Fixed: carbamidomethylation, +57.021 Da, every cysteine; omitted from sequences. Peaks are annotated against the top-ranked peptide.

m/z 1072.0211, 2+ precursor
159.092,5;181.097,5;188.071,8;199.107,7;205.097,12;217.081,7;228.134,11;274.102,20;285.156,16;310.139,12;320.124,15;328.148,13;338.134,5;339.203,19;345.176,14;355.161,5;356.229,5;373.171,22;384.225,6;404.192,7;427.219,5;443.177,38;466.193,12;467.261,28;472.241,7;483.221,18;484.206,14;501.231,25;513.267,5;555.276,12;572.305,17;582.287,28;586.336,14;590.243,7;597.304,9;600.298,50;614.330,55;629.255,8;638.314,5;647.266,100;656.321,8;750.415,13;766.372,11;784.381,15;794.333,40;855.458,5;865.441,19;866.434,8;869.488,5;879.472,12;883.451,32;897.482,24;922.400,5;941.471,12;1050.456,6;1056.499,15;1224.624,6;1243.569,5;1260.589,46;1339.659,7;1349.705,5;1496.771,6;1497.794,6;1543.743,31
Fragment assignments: 205.097: y1 +W, 320.124: y2 +D, 647.266: y5 +PTE, 794.333: y6 +F, 922.400: y7 +Q, 1050.456: y8 +Q, 1260.589: y10 +PI, 1543.743: y13 +PSV, 217.081: b2 +SE, 274.102: b3 +G, 373.171: b4 +V, 501.231: b5 +Q, 600.298: b6 +V, 784.381: b8 +PS, 883.451: b9 +V, 1349.705: b13, 1496.771: b14 +F, 629.255: y5-H2O, 1243.569: y10-NH3, 355.161: b4-H2O, 483.221: b5-H2O, 484.206: b5-NH3, 582.287: b6-H2O, 766.372: b8-H2O, 865.441: b9-H2O, 345.176: a4, 572.305: a6, 855.458: a9, 181.097: int(PT-H2O), 199.107: int(PT), 228.134: int(VQ), 285.156: int(GVQ), 310.139: int(PTE-H2O), 328.148: int(PTE), 339.203: int(PIQ), 384.225: int(GVQV), 404.192: int(QQF), 443.177: int(PTED), 467.261: int(PIQQ), 614.330: int(PIQQF), 159.092: immonium W
First choice: SEGVQVPSVPIQQFPTEDW
Probability correct: 99%
PTMs: none
Precursor mass error: +0.3 ppm
Intensity explained: 79%
Bond coverage: 13 of 18
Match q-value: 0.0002
Neutral mass: 2142.028 Da

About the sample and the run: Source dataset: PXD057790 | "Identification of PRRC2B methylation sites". organism=Homo sapiens. Experimental condition: strain: HEK 293T; extract: chymotrypsin digest. Protease: chymotrypsin. Peptides were fragmented with HCD and the spectra were recorded on Q Exactive.